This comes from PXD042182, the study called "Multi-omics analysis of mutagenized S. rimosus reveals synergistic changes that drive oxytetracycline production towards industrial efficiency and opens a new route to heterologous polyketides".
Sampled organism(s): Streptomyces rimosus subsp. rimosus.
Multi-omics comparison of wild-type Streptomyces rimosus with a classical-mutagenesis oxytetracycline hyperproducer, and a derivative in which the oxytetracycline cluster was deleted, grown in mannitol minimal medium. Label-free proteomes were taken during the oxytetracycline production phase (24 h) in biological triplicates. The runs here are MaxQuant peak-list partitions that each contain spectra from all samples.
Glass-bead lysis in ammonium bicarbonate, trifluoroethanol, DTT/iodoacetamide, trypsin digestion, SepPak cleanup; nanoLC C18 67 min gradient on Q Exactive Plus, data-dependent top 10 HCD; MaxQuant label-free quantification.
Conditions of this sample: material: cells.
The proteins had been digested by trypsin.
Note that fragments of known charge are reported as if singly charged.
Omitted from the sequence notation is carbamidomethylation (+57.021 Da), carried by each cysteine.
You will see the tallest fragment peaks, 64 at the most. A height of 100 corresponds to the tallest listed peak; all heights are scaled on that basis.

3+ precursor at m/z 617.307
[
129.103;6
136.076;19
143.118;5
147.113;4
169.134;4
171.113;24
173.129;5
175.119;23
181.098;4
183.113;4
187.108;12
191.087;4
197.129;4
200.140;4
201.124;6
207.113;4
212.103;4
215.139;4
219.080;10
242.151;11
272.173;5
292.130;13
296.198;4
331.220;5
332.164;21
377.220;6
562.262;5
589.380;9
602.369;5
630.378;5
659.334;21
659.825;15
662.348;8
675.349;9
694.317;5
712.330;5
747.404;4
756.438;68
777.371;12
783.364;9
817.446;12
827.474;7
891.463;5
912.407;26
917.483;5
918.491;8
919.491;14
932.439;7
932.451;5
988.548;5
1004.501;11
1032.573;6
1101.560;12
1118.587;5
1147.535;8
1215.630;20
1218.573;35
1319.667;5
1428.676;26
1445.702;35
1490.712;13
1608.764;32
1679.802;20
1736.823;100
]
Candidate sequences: {"IGAYQVATEVNDEERR": "near certain, 99%"}
Formula: C77H124N24O29 | Intensity explained: 44% | Cleavages seen: 8 of 15 | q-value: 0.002 | From protein: Translation initiation factor IF-2 (infB, A0ABY3YYQ4) | Position in protein: 549-564 | Measured neutral mass: 1848.899 Da | Termini: one end was not made by the enzyme
Fragment ions:
[
129.103;6 ?
136.076;19 immonium Y
143.118;5 a2
147.113;4 ?
169.134;4 ?
171.113;24 b2
173.129;5 ?
175.119;23 y1
181.098;4 ?
183.113;4 ?
187.108;12 ?
191.087;4 ?
197.129;4 ?
200.140;4 ?
201.124;6 ?
207.113;4 ?
212.103;4 ?
215.139;4 ?
219.080;10 ?
242.151;11 b3
272.173;5 ?
292.130;13 internal YQ
296.198;4 ?
331.220;5 y2
332.164;21 ?
377.220;6 ?
562.262;5 ?
589.380;9 ?
602.369;5 ?
630.378;5 ?
659.334;21 ?
659.825;15 ?
662.348;8 ?
675.349;9 ?
694.317;5 ?
712.330;5 ?
747.404;4 ?
756.438;68 ?
777.371;12 ?
783.364;9 ?
817.446;12 ?
827.474;7 ?
891.463;5 ?
912.407;26 ?
917.483;5 ?
918.491;8 ?
919.491;14 ?
932.439;7 ?
932.451;5 ?
988.548;5 ?
1004.501;11 ?
1032.573;6 ?
1101.560;12 ?
1118.587;5 ?
1147.535;8 y9
1215.630;20 ?
1218.573;35 y10
1319.667;5 ?
1428.676;26 y12-NH3
1445.702;35 y12
1490.712;13 ?
1608.764;32 y13
1679.802;20 y14
1736.823;100 y15
]